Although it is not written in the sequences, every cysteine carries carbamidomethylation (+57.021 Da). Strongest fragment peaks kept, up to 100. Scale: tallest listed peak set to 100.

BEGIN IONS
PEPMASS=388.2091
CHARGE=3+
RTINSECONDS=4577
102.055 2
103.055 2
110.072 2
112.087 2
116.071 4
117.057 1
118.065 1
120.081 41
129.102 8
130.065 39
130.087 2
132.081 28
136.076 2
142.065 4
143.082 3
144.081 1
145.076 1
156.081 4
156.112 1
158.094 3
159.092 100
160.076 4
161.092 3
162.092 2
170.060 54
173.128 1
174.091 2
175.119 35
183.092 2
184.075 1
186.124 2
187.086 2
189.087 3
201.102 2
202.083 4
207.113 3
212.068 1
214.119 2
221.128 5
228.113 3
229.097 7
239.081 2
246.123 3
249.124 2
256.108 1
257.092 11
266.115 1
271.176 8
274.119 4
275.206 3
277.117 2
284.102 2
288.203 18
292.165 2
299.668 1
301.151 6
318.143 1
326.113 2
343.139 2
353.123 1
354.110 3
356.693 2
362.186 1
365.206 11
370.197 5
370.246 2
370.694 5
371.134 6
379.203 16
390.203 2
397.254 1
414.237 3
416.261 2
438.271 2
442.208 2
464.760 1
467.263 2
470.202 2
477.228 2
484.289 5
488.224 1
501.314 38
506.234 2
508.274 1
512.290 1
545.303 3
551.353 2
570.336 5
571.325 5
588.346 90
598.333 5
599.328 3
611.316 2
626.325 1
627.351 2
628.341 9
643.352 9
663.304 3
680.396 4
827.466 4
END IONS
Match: FSTFELYKK
Confidence: 90%
Precursor error: -1.3 ppm
Explained intensity: 11%
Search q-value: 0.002
Protein: Mitochondrial 2-oxodicarboxylate carrier (Slc25a21, Q8BZ09)
Protein positions: 90-98
Measured neutral mass: 1161.605 Da
Explained peaks:
102.055,E immonium
120.081,F immonium
129.102,y1-18
130.087,y1-17
136.076,Y immonium
207.113,a2
275.206,y2
318.143,b3-18
414.237,y6^2+
438.271,y3
464.760,y7^2+
508.274,y8^2+
551.353,y4
680.396,y5
827.466,y6

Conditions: Taxonomy: Mus musculus. Conditions of this sample: genotype: wild type; material: kidney; extract: integral membrane fraction (carbonate-extracted); time: adult. Proteins were subjected to digestion with trypsin.